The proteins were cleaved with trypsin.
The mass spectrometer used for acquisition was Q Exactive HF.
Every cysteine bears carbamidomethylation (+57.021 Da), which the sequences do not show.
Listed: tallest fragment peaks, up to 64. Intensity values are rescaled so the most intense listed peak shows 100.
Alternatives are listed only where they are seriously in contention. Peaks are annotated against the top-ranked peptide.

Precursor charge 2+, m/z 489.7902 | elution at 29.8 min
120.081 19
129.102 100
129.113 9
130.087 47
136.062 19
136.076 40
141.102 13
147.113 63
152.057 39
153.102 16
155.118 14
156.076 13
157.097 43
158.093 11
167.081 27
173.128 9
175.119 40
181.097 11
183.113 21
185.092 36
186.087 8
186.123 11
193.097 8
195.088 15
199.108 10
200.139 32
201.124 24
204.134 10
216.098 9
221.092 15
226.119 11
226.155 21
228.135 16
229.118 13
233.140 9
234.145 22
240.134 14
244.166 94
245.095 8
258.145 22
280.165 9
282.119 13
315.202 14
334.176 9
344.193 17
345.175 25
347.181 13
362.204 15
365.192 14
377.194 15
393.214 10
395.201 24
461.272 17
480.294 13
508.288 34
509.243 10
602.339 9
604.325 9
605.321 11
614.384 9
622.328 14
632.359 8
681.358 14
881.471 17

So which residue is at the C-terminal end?
Lysine [K].

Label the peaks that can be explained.
147.113: y1 | 244.166: y2 | 614.384: y6 | 228.135: b2 | 365.192: b3 | 509.243: b5 | 622.328: b6 | 129.102: y1-H2O | 130.087: y1-NH3 | 226.155: y2-H2O | 347.181: b3-H2O | 604.325: b6-H2O | 200.139: a2 | 240.134: int(GSL-H2O) | 258.145: int(GSL) | 282.119: int(HGS) | 395.201: int(LHGS)

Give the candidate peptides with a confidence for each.
NLHGSLLPK
Est. probability: 99%
Also possible: none close

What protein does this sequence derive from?
Bifunctional polymyxin resistance protein ArnA (arnA, B4ETL7, Proteus mirabilis), residues 102 to 110.

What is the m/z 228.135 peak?
For m/z 228.135, the assignment is b2: the first 2 residues (NL), charge 1+.

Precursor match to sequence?
The calculated m/z equals 489.7902; accordingly, the error equals 0.0 ppm.

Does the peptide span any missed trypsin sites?
None were missed.